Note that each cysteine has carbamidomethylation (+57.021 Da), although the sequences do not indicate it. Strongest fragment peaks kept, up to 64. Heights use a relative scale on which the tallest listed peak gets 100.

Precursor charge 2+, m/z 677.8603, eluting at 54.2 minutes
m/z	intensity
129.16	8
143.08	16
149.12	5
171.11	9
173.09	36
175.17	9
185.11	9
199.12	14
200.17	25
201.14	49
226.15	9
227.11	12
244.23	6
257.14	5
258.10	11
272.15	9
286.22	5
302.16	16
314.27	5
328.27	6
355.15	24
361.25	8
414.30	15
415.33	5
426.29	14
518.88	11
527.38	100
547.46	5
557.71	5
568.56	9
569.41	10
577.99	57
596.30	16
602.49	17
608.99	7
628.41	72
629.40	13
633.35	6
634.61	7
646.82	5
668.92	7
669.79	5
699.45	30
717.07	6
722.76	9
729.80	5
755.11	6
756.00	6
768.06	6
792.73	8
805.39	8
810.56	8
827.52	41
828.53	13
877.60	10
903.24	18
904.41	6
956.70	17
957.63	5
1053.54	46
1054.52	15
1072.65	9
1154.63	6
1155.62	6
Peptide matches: {"TVTPEQAPGLWR": "99%"}
Mods: none
Chemical formula: C61H95N17O18
Theoretical neutral mass: 1353.7041 Da
Backbone bonds with an ion: 8 of 11
Residues the ladder does not order: T1-V2, P8-L10
Peak labels:
173.09: a2
175.17: y1
201.14: b2
302.16: b3
361.25: y2
414.30: y7++
527.38: y9++
577.99: y10++
628.41: y5
629.40: y5 isotope
668.92: p-H2O++
699.45: y6
810.56: y7-NH3
827.52: y7
828.53: y7 isotope
956.70: y8
957.63: y8 isotope
1053.54: y9
1054.52: y9 isotope
1154.63: y10
1155.62: y10 isotope

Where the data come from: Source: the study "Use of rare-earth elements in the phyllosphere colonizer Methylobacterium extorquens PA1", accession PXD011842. The biological source of the sample is Methylorubrum extorquens PA1. Cells lysed in 8 M urea by sonication, reduced with TCEP, alkylated with iodoacetamide, trypsin-digested, C18-desalted; nanoLC on a 50 cm EASY-Spray C18 column, Orbitrap Fusion DDA top-speed with HCD and ion-trap MS2. Experimental condition: strain: PA1; material: bacterial cells. Proteins were subjected to digestion with trypsin. For these measurements the instrument was Orbitrap Fusion and fragmentation was done by HCD. Fragment m/z values are accurate only to about 0.5.